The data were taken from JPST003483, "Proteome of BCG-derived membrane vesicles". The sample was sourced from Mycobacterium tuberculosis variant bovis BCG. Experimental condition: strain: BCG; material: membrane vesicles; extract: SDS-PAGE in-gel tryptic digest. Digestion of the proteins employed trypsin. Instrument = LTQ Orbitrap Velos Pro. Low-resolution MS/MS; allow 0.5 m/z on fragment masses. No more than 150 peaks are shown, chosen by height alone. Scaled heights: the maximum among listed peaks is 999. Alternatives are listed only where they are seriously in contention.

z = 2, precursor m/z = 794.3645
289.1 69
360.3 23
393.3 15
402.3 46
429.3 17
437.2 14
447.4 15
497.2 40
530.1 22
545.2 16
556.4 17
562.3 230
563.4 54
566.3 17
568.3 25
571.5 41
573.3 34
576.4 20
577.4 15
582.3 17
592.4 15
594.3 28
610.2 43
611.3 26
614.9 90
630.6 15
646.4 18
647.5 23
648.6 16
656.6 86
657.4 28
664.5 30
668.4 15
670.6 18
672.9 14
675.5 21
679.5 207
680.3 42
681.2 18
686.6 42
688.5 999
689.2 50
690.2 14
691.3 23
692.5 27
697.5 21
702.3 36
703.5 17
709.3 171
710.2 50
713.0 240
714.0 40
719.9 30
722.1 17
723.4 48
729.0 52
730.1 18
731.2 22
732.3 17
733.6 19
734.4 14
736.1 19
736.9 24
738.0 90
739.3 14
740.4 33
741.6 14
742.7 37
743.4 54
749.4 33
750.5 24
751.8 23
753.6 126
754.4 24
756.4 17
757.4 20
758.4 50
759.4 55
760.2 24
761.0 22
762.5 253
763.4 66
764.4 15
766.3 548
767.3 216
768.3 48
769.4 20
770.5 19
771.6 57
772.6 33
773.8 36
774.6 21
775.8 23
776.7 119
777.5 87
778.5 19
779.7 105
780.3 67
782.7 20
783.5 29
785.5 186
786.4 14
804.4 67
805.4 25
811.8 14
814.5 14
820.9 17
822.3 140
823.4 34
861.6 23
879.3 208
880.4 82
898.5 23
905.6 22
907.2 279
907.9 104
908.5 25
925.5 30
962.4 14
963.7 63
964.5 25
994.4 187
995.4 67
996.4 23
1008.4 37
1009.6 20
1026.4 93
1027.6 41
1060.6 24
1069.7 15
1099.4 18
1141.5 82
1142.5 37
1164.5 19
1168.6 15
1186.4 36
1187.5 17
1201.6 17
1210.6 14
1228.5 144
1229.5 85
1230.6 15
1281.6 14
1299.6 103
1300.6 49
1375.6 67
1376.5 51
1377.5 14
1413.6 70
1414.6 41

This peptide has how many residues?
It contains 13 residues.

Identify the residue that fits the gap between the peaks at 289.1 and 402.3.
It works out to 113.2, which fits leucine or isoleucine (L/I) (residue mass 113.1).

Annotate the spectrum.
289.1  y2
360.3  b3
402.3  y3
562.3  y4
563.4  y4 isotope
594.3  b5
614.9  y10^2+
679.5  y11-H2O^2+
688.5  y11^2+
709.3  y5 or b6
738.0  y12^2+
766.3  y6
767.3  y6 isotope
785.5  precursor-H2O^2+
804.4  b7-H2O
805.4  b7-H2O isotope
822.3  b7
823.4  b7 isotope
879.3  y7 or b8
994.4  y8
995.4  y8 isotope
1008.4  b9-H2O
1009.6  b9-H2O isotope
1026.4  b9
1027.6  b9 isotope
1141.5  y9
1142.5  y9 isotope
1186.4  b10
1187.5  b10 isotope
1228.5  y10
1229.5  y10 isotope
1299.6  b11
1300.6  b11 isotope
1375.6  y11
1376.5  y11 isotope
1413.6  b12
1414.6  b12 isotope

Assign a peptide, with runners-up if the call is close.
LVFSM(ox)DLGM(ox)C(cam)LNR - probable

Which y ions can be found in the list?
y2, y3, y4, y6, y8, y9, y10, y11 and y12.

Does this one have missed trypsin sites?
No, none.

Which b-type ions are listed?
b3, b5, b7, b9, b10, b11 and b12.